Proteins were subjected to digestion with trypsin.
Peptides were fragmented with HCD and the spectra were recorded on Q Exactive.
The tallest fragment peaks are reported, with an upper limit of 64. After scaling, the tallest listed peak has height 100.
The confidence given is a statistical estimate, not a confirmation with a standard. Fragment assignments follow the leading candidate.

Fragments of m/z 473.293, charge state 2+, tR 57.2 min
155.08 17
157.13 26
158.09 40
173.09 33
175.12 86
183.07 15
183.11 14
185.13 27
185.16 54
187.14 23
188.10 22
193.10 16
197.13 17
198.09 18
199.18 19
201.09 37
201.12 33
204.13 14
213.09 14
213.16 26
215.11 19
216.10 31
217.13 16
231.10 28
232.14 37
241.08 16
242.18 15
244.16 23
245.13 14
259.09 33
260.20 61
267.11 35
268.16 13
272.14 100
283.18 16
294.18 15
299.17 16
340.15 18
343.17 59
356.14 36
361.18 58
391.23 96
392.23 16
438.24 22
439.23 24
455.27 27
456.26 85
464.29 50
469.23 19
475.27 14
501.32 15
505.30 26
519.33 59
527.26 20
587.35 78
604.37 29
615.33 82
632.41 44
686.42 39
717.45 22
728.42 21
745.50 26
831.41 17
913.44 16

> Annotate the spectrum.
173.09 a2, 183.07 b2-H2O, 201.09 b2, 294.18 y2, 391.23 y3, 464.29 precursor-H2O^2, 501.32 y4-H2O, 519.33 y4, 632.41 y5, 745.50 y6

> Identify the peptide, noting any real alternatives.
EAIIKPFK
Confidence in the match: 0.99

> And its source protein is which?
Nitrogen regulatory protein P-II (glnB, O66513), residues 5 to 12.

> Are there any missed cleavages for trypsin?
No.